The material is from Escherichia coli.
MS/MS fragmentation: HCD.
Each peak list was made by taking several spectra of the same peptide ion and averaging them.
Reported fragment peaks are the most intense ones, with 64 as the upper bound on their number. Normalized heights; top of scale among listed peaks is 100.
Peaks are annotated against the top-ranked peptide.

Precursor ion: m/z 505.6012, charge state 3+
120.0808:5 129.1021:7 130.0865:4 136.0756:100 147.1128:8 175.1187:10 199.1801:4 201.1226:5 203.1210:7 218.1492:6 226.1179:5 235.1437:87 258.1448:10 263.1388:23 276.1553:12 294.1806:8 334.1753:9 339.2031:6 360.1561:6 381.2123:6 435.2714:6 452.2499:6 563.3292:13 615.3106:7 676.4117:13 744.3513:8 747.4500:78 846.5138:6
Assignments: [(147.11, "y1 +K"), (218.15, "y2 +A"), (381.21, "y3 +Y"), (452.25, "y4 +A"), (615.31, "y5 +Y"), (744.35, "y6 +E"), (339.20, "b4"), (129.10, "y1-H2O"), (130.09, "y1-NH3"), (201.12, "y2-NH3"), (226.12, "internal PGA"), (334.18, "internal IGY"), (136.08, "imm. Y")]
Peptide candidates: {"LPGAIGYVEYAYAK": "high"}
Molecular formula: C73H107N15O20
Calculated mass: 1513.7817 Da
Protein match: Phosphate-binding protein PstS (pstS, P0AG82)
Location: 212-225
Protein's organism: Escherichia coli